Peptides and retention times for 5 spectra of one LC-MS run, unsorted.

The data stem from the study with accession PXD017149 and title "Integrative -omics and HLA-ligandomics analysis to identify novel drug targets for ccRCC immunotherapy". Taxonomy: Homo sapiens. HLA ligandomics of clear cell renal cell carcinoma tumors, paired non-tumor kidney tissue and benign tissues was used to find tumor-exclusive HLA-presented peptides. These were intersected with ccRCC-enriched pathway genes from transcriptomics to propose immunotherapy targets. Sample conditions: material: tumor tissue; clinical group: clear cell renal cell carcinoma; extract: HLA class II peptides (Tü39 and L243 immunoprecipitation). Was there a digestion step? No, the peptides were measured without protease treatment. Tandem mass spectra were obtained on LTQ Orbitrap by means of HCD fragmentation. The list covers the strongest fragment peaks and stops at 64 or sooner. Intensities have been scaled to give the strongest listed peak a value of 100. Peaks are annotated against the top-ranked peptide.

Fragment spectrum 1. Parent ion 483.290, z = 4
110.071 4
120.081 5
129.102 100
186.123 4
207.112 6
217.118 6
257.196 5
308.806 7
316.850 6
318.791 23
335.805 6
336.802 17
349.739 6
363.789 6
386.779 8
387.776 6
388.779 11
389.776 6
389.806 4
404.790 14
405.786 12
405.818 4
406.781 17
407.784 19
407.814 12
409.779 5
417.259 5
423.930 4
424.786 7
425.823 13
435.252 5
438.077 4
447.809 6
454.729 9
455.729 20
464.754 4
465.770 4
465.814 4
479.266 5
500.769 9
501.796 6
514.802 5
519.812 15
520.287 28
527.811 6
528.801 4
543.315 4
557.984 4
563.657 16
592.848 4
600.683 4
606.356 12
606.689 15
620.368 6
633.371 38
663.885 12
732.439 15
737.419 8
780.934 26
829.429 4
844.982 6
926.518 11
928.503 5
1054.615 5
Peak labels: 217.118 = y2, 520.287 = y4, 633.371 = y5, 732.439 = y6, 435.252 = y7++, 926.518 = y8, 1054.615 = y9, 527.811 = y9++, 620.368 = y11++, 663.885 = y12++, 737.419 = y13++, 780.934 = y14++, 844.982 = y15++, 563.657 = y15+++, 606.356 = y16+++, 417.259 = LFR internal, 110.071 = immonium H, 120.081 = immonium F, 606.689 = y16+++ 13C
Likeliest peptide: IKKSFSGKKGHVLFRPT - 99%
Retention time: 22.2 min

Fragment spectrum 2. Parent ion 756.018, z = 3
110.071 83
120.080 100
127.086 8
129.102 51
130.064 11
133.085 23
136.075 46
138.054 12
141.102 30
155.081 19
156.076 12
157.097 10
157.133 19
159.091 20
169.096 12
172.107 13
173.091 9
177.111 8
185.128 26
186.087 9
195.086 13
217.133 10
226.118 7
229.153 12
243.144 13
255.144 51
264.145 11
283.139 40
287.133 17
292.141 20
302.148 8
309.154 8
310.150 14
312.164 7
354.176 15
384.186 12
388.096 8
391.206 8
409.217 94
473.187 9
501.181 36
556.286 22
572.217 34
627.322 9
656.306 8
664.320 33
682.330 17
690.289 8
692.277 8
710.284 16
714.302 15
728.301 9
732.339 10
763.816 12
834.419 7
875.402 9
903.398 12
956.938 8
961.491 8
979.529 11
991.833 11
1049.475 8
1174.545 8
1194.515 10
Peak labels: 255.144 = y2, 312.164 = y3, 409.217 = y4, 556.286 = y5, 627.322 = y6, 1174.545 = y11, 656.306 = y12++, 875.402 = y16++, 956.938 = y17++, 1049.475 = y19++, 169.096 = b2, 226.118 = b3, 354.176 = b4, 690.289 = b13++, 763.816 = b14++, 391.206 = y4-H2O, 141.102 = a2, 127.086 = PG-CO internal, 155.081 = PG internal, 157.133 = LA-CO internal, 185.128 = LA internal, 186.087 = GQ internal, 195.086 = GH internal, 283.139 = PGQ internal, 292.141 = PGH internal, 302.148 = FPG internal, 110.071 = immonium H, 120.080 = immonium F, 136.075 = immonium Y
Likeliest peptide: APGQYGAYFHDDGFLAFPGHV - 99%
Retention time: 73.5 min

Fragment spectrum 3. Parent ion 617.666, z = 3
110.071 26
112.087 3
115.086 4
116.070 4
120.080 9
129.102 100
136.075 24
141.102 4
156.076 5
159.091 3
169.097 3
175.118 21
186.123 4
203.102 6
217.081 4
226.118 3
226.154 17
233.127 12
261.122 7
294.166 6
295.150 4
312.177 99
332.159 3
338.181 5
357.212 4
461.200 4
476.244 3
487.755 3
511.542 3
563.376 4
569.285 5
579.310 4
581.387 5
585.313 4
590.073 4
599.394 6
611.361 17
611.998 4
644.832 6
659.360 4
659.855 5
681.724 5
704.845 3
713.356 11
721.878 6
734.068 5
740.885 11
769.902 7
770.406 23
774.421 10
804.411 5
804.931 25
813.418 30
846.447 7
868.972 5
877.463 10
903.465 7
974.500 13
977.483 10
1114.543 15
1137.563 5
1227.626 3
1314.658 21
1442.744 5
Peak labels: 175.118 = y1, 312.177 = y2, 579.310 = y9++, 644.832 = y10++, 713.356 = y11++, 769.902 = y12++, 813.418 = y13++, 877.463 = y14++, 585.313 = y14+++, 226.154 = b2, 770.406 = b13++, 294.166 = y2-H2O, 295.150 = y2-NH3, 704.845 = y11-NH3++, 804.411 = y13-H2O++, 338.181 = SLH internal, 110.071 = immonium H, 112.087 = immonium R-NH3, 136.075 = immonium Y
Likeliest peptide: PKSLHMYANRLLDHR - 99%
Retention time: 39.3 min

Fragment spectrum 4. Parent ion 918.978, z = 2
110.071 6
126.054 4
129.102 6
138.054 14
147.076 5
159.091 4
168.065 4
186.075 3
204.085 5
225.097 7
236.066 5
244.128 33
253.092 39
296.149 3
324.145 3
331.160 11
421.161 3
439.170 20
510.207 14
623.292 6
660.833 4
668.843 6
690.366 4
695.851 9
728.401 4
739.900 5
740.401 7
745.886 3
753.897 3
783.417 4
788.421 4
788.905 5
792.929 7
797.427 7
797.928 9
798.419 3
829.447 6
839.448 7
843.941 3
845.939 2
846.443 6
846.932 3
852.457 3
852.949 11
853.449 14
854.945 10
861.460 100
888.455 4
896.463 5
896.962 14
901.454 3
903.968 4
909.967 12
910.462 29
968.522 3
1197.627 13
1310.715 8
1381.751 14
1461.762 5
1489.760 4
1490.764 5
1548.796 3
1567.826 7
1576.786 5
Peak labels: 147.076 = y1, 244.128 = y2, 331.160 = y3, 728.401 = y7, 829.447 = y8, 792.929 = y14++, 861.460 = y15++, 253.092 = b2, 439.170 = b3, 510.207 = b4, 623.292 = b5, 668.843 = b11++, 753.897 = b13++, 845.939 = b15++, 968.522 = y9-NH3, 1197.627 = y11-NH3, 1310.715 = y12-NH3, 1381.751 = y13-NH3, 1567.826 = y14-NH3, 852.457 = y15-H2O++, 852.949 = y15-NH3++, 421.161 = b3-H2O, 695.851 = b12-NH3++, 1489.760 = b13-NH3, 1576.786 = b14-NH3, 788.905 = b14-NH3++, 225.097 = a2, 909.967 = precursor-H2O++, 910.462 = precursor-NH3++, 296.149 = HW-CO internal, 324.145 = HW internal, 110.071 = immonium H, 159.091 = immonium W, 853.449 = y15-NH3++ 13C, 1490.764 = b13-NH3 13C
Likeliest peptide: DHWALTQRTARAVSPQ - 99%
Retention time: 37.0 min

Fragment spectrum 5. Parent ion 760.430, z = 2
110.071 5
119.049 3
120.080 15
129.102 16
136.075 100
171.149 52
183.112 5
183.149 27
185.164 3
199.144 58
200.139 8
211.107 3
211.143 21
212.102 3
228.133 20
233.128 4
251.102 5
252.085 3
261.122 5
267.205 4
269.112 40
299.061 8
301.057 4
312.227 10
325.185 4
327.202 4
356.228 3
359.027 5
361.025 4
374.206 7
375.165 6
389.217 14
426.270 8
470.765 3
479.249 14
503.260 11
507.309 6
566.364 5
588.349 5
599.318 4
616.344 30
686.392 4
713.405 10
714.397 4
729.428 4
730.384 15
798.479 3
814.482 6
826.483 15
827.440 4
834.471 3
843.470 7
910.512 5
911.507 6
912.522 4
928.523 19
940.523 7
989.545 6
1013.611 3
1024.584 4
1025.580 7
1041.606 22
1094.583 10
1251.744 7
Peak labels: 269.112 = y2, 479.249 = y4, 834.471 = y7, 1094.583 = y9, 199.144 = b2, 312.227 = b3, 426.270 = b4, 686.392 = b6, 814.482 = b7, 928.523 = b8, 1041.606 = b9, 1251.744 = b11, 251.102 = y2-H2O, 910.512 = b8-H2O, 1024.584 = b9-NH3, 171.149 = a2, 1013.611 = a9, 183.149 = LP-CO internal, 200.139 = IN-CO internal, 211.143 = LP internal, 212.102 = NP internal, 228.133 = IN internal, 233.128 = PY-CO internal, 261.122 = PY internal, 325.185 = INP internal, 327.202 = VIN internal, 356.228 = KNL internal, 374.206 = PIY internal, 375.165 = NPY internal, 389.217 = PYK internal, 503.260 = NPYK internal, 616.344 = PYKNL internal, 136.075 = immonium Y
Likeliest peptide: VVINPYKNLPIYS - 99%
Retention time: 64.0 min